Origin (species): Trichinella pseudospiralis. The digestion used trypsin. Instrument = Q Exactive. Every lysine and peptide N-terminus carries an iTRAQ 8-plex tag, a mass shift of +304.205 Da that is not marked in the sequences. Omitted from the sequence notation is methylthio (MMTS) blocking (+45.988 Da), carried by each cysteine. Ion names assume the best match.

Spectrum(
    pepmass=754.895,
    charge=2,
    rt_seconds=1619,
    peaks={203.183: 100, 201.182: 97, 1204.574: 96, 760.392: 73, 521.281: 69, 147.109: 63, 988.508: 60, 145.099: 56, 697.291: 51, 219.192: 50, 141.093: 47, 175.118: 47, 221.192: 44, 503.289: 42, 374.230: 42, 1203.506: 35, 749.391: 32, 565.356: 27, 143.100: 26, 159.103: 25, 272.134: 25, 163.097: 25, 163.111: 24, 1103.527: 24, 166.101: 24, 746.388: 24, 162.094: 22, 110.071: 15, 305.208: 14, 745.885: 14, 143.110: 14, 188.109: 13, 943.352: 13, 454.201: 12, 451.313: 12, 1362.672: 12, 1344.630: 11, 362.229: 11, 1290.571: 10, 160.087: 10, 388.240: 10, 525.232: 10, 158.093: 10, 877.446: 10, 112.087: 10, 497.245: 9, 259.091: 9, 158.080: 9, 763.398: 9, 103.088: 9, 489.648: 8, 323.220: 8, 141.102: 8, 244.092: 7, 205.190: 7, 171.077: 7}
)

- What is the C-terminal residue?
  Arginine, written R.

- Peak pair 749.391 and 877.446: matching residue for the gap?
  A difference of 128.055 is observed; it matches glutamine (Q), residue mass 128.059.

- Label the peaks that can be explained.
  175.118: y1
503.289: y4
760.392: y6
988.508: y8
1103.527: y9
521.281: b2
749.391: b4
877.446: b5
158.093: y1-NH3
272.134: y2-NH3
745.885: precursor-H2O++
746.388: precursor-NH3++
112.087: R-NH3 immonium
305.208: tag ion

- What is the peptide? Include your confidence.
  TDLDQETLNR
Estimated confidence: 0.99